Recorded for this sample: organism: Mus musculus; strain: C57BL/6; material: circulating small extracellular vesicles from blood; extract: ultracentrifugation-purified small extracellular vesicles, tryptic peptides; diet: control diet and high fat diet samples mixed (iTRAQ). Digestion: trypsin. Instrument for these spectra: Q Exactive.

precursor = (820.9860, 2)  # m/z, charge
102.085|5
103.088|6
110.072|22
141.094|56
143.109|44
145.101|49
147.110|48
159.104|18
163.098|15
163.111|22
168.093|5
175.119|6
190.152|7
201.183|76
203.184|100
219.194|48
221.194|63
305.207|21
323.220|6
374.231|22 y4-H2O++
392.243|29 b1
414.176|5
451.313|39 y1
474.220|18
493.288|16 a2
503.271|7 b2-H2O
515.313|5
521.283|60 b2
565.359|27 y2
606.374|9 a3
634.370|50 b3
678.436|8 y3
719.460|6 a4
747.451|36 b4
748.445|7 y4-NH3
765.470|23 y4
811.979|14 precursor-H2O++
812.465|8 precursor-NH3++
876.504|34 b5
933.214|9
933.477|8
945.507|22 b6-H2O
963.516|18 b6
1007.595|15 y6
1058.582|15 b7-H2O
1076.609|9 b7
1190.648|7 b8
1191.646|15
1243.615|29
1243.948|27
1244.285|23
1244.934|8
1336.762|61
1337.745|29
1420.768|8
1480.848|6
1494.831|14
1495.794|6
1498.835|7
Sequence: (+304.21)-SELLESLNK(+304.21) [99%]
PTMs: an iTRAQ 8-plex tag on the N-terminus and an iTRAQ 8-plex tag on K9 | Molecular formula: C58[13C]14H125N17[15N]2O23 | Calculated monoisotopic mass: 1639.9606 Da | Precursor mass error: -1.9 ppm | Matched intensity: 35% | Bond coverage: 8 of 8 | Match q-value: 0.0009 | Order taken from the database: none